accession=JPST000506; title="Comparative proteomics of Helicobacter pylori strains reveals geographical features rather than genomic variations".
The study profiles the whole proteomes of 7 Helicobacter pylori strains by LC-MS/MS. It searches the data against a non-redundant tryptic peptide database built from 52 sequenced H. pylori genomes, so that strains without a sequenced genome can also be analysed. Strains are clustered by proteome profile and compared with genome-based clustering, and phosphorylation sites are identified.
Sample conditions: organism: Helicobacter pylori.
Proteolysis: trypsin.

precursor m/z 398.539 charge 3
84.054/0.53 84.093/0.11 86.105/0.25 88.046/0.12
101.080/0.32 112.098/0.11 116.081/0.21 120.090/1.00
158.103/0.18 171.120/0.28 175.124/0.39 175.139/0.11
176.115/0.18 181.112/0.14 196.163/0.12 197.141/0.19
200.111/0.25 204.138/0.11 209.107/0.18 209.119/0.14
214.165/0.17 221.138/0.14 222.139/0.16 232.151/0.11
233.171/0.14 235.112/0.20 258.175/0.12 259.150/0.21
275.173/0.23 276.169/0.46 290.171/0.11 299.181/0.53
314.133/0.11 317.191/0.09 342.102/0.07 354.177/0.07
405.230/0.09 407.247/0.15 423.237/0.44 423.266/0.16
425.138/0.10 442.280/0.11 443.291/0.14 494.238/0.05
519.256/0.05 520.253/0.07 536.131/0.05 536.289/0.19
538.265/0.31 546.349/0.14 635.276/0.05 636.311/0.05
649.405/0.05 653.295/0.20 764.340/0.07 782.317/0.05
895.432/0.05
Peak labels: y2 = 276.17, y3 = 423.24, y4 = 538.27, y5 = 653.30, y7 = 895.43, y3-H2O = 405.23, y4-H2O = 520.25, y5-H2O = 635.28
Best candidate: VAQIEDDFTR, near certain, 99%
Molecular formula: C51H80N14O19 | Share of listed intensity explained: 16% | Bond coverage: 5 of 9 | Protein match: Motility protein A (motA, P65410) | Measured neutral mass: 1192.595 Da | Stretches of unproven order: V1-Q3, I4-E5, T9-R10